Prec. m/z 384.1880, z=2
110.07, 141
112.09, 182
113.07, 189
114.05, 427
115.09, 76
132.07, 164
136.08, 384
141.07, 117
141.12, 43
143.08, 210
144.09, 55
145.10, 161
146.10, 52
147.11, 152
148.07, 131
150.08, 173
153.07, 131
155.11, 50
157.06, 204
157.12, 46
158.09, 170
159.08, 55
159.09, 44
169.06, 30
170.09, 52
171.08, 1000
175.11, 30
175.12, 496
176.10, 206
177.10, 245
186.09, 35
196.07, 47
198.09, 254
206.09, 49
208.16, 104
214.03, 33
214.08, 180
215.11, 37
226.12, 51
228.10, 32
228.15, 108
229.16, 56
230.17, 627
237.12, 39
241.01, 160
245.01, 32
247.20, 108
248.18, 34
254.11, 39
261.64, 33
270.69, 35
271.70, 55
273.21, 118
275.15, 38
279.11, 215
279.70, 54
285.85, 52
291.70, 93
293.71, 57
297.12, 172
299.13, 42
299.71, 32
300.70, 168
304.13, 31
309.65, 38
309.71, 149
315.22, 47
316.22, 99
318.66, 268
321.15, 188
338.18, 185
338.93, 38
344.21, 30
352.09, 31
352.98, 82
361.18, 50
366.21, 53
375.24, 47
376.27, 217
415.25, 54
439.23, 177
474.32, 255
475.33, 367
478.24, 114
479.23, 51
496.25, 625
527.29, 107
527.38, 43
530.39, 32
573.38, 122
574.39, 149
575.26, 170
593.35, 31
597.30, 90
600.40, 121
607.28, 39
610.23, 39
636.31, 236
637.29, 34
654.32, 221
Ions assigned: 175.12 [y(1)], 338.18 [y(2)], 439.23 [y(3)], 496.25 [y(4)], 597.30 [y(5)], 654.32 [y(6)], 114.05 [b(1)], 171.08 [b(2)], 158.09 [y(1)-NH3], 321.15 [y(2)-NH3], 478.24 [y(4)-H2O], 479.23 [y(4)-NH3], 636.31 [y(6)-H2O], 637.29 [y(6)-NH3], 318.66 [y(6)-H2O 2+], 153.07 [b(2)-H2O], 254.11 [b(3)-H2O], 143.08 [a(2)], 112.09 [imm R-NH3], 136.08 [imm Y]
Match: [Acetyl]-AGTGTYR [99%]
Modified residues: acetylation on the N-terminus
Monoisotopic mass: 766.3610 Da
Mass error: +0.6 ppm
Cleavages seen: 6 of 6
Source protein: Uncharacterized protein (CHLRE_17g724400v5, A8J6L0)

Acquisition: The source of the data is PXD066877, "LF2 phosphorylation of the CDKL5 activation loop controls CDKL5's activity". Sample: Chlamydomonas reinhardtii. Recorded for this sample: method: TMT 6-plex, Q Exactive Plus. Proteins were proteolysed with trypsin. The spectra were recorded with HCD fragmentation.